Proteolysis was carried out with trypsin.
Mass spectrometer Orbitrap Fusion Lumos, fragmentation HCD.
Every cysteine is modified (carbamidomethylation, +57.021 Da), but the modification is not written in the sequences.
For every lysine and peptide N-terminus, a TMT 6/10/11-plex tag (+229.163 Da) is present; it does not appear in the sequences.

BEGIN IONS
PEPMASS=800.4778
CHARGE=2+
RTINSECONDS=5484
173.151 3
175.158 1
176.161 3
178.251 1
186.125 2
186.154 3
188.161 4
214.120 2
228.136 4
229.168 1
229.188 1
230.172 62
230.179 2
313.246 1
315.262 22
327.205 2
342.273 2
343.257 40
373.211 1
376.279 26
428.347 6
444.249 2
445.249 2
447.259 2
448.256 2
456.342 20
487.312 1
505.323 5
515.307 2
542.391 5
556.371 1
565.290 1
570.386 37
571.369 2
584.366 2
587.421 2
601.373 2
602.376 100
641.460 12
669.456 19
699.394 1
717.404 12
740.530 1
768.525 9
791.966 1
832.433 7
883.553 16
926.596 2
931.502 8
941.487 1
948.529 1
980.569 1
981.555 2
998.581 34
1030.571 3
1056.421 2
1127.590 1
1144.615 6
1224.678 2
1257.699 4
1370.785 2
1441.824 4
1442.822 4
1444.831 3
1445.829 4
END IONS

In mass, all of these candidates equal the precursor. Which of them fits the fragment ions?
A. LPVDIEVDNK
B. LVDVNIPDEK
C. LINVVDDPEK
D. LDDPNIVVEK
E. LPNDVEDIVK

C. The matched b and y ions number 4 for A, 7 for B, 17 for C, 5 for D and 4 for E.

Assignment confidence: very strong
Matched peaks: 376.279 y1, 505.323 y2, 602.376 y3, 717.404 y4, 832.433 y5, 931.502 y6, 1030.571 y7, 1144.615 y8, 1257.699 y9, 343.257 b1, 456.342 b2, 570.386 b3, 669.456 b4, 768.525 b5, 883.553 b6, 998.581 b7, 1224.678 b9, 487.312 y2-H2O, 584.366 y3-H2O, 699.394 y4-H2O, 1127.590 y8-NH3, 980.569 b7-H2O, 981.555 b7-NH3, 315.262 a1, 428.347 a2, 542.391 a3, 641.460 a4, 740.530 a5, 791.966 precursor-NH3²⁺, 186.125 internal NV-CO, 214.120 internal NV, 228.136 internal IN, 327.205 internal INV, 230.172 whole tag